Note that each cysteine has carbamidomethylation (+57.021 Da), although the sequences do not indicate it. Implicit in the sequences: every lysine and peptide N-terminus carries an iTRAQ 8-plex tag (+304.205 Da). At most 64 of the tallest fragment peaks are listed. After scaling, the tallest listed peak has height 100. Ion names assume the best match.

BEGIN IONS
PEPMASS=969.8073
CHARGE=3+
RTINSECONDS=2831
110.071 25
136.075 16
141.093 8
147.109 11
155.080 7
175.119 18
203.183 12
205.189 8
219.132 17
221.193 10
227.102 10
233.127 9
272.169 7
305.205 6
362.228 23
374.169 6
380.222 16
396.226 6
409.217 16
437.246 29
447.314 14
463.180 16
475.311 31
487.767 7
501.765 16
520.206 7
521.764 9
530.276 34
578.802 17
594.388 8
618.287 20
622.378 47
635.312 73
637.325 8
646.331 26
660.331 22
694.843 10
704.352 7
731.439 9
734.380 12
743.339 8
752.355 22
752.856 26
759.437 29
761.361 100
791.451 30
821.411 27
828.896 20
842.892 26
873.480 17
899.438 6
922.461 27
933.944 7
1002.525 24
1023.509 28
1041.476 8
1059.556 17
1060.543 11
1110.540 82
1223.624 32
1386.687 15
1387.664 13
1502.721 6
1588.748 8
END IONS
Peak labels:
immonium H: 110.07
immonium Y: 136.08
internal-GP: 155.08
y1: 175.12
internal-PE: 227.10
b1: 362.23
internal-PEF: 374.17
b4^2+: 380.22
y3: 409.22
b5^2+: 437.25
a2: 447.31
internal-PYSD: 463.18
b2: 475.31
b6^2+: 501.77
b7-NH3^2+: 521.76
b7^2+: 530.28
b8^2+: 578.80
a3: 594.39
y5-NH3: 618.29
b3: 622.38
y5: 635.31
b9^2+: 660.33
b10-H2O^2+: 694.84
y6: 734.38
b11-H2O^2+: 752.36
b11-NH3^2+: 752.86
b4: 759.44
b11^2+: 761.36
y7: 821.41
b12^2+: 842.89
b5: 873.48
b13^2+: 899.44
y8: 922.46
b14-H2O^2+: 933.94
b6: 1002.53
y9: 1023.51
b7: 1059.56
y10: 1110.54
y11: 1223.62
y12: 1386.69
y14: 1588.75
Putative peptide: GIFHNEGPYSDYISTTSVPEFSR
ID confidence: almost certain, 99%
Calculated monoisotopic mass: 2906.4030 Da
Error: -1.0 ppm
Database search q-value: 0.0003
Protein: FAD-binding PCMH-type domain-containing protein (C7M84_017304, A0A3R7PZQ0)
Order not shown by the fragments: S10-D11, P19-E20, F21-S22

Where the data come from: Sampled organism(s): Penaeus vannamei. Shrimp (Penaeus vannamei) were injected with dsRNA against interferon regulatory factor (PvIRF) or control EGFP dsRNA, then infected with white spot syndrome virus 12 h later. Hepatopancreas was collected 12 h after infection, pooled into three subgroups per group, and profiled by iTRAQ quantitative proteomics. Experimental condition: material: hepatopancreas; treatment: white spot syndrome virus infection; time: 12 h post infection. Enzyme: trypsin. Acquisition instrument: Q Exactive HF.